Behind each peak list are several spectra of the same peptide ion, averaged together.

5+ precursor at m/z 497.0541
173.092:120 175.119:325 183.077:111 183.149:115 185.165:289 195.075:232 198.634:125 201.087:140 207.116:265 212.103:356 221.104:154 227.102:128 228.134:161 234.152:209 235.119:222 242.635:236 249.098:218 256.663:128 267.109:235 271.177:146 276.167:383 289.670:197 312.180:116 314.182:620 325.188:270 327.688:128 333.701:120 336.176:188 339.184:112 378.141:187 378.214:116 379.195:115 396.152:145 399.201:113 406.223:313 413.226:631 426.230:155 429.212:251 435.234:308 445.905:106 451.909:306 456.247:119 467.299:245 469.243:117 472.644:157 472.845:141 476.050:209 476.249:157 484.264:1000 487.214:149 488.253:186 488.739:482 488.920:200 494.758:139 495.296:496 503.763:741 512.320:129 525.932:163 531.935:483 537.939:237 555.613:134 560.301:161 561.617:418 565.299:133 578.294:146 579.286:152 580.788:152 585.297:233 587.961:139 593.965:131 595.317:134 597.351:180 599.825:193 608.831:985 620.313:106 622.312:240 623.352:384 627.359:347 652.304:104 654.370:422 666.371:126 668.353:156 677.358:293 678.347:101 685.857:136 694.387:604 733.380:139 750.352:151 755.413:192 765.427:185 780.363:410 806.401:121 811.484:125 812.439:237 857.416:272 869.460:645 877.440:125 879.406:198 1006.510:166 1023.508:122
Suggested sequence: VQM(cam)LAQAAEEHPLHGGTGIAHTR
Probability correct: 90%
Competing matches: (cam)-VQMLAQAAEEHPLHGGTGIAHTR - 5%
Formula: C105H169N35O33S
Bonds covered: 17 of 22
Residues whose order the peaks leave open: V1-Q2, M3-Q6
Peaks accounted for (top candidate): 173.09 -> internal AE-28, 175.12 -> y1, 183.08 -> internal AE-18, 201.09 -> internal AE, 207.12 -> y3(2+), 228.13 -> b2, 235.12 -> internal HP, 242.64 -> y4(2+), 249.10 -> internal EH-18, 267.11 -> internal EH, 276.17 -> y2, 327.69 -> y6(2+), 336.18 -> y10(3+), 378.14 -> internal EEH-18, 378.21 -> y7(2+), 396.15 -> internal EEH, 406.22 -> y12(3+), 413.23 -> y3, 426.23 -> y9-18(2+), 435.23 -> y9(2+), 451.91 -> y13(3+), 484.26 -> y4, 494.76 -> y10-18(2+), 503.76 -> y10(2+), 537.94 -> y15(3+), 560.30 -> y11(2+), 561.62 -> y16(3+), 585.30 -> y17(3+), 597.35 -> y5, 599.83 -> y12-18(2+), 608.83 -> y12(2+), 654.37 -> y6, 668.35 -> y13-18(2+), 677.36 -> y13(2+), 755.41 -> y7, 806.40 -> y15(2+), 812.44 -> y8, 869.46 -> y9, 877.44 -> y17(2+), 1006.51 -> y10

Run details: Biological source: Escherichia coli. The data were collected using HCD fragmentation.